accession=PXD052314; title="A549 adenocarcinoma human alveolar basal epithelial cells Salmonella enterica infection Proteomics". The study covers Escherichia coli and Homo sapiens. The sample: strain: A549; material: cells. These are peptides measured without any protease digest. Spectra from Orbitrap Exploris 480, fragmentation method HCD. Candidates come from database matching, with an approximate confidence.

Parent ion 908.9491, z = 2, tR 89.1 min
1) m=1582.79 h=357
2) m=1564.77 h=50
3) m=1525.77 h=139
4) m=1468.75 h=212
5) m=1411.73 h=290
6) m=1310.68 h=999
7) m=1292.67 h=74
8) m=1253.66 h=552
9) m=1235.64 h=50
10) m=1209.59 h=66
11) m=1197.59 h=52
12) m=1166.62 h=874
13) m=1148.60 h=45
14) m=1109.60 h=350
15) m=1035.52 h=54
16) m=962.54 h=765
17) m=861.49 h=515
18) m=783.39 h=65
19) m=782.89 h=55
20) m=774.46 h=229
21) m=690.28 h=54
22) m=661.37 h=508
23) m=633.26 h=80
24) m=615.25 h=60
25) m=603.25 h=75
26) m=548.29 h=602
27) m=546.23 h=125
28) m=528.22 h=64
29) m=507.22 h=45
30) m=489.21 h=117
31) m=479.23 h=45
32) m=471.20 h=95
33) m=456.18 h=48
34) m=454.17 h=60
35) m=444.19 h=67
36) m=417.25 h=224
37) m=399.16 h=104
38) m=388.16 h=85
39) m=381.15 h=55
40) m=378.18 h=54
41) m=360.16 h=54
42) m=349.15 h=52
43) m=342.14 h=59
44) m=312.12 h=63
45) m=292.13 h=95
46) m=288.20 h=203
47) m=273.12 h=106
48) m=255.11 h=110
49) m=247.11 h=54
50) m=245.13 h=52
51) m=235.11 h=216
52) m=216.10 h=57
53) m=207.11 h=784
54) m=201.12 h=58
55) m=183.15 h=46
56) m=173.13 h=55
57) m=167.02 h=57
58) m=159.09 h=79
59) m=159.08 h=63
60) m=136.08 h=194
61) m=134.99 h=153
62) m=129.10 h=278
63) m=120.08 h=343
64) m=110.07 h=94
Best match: SFGGGTGSGFTSLLMERL
Certainty: 99%
Chemical formula: C79H125N21O26S
Precursor error: +0.6 ppm
Matched intensity: 81%
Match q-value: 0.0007
Precursor neutral mass: 1815.884 Da
What each peak is: 120.08 [imm(F)]; 159.08 [internal GT]; 173.13 [internal SL-28]; 201.12 [internal SL]; 207.11 [a2]; 216.10 [internal GGT]; 235.11 [b2]; 273.12 [internal GGGT]; 288.20 [y2]; 292.13 [b3]; 349.15 [b4]; 388.16 [b5-18]; 417.25 [y3]; 479.23 [a6]; 489.21 [b6-18]; 507.22 [b6]; 546.23 [b7-18]; 548.29 [y4]; 633.26 [b8-18]; 661.37 [y5]; 690.28 [b9-18]; 774.46 [y6]; 782.89 [y16-18^2+]; 783.39 [y16-18^2+ isotope]; 861.49 [y7]; 962.54 [y8]; 1109.60 [y9]; 1166.62 [y10]; 1235.64 [y11-18]; 1253.66 [y11]; 1292.67 [y12-18]; 1310.68 [y12]; 1411.73 [y13]; 1468.75 [y14]; 1525.77 [y15]; 1564.77 [y16-18]; 1582.79 [y16]